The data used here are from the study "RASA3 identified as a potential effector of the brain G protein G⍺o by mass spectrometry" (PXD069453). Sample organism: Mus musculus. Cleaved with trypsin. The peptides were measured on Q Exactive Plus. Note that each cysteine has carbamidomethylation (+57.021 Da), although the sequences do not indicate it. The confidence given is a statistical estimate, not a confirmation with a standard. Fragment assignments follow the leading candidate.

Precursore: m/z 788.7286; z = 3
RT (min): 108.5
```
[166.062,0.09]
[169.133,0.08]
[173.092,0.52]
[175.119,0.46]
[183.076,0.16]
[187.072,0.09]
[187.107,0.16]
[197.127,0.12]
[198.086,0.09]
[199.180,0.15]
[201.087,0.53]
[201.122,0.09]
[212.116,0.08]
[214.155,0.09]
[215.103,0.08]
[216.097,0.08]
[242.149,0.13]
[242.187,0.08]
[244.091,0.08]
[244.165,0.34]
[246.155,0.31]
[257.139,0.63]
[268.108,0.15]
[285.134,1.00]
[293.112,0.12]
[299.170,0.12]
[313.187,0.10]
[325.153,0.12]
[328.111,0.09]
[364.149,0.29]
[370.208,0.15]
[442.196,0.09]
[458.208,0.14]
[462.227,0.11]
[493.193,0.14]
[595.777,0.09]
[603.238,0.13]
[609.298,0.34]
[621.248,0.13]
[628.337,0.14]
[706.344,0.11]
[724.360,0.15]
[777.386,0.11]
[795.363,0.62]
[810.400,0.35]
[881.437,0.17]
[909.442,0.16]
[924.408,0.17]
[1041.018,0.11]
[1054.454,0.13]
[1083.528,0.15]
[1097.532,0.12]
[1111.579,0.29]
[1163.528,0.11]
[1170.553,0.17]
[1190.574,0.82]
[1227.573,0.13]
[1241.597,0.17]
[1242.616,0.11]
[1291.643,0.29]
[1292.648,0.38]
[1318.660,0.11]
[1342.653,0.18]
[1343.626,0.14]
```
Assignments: 1190.57 is y12, 201.09 is b2, 173.09 is a2, 810.40 is y8, 244.17 is y2, 364.15 is b3, 881.44 is y9, 183.08 is b2-18, 370.21 is int(AGIQ), 493.19 is b4, 603.24 is b6-18, 242.15 is int(AGI), 621.25 is b6, 299.17 is int(GIQ), 1318.66 is y13, 313.19 is int(IQA), 595.78 is y12^2
Sequence: (+42.01)-SAYEAGIQALKPPDAPGPDEAPK (tentative, 40%)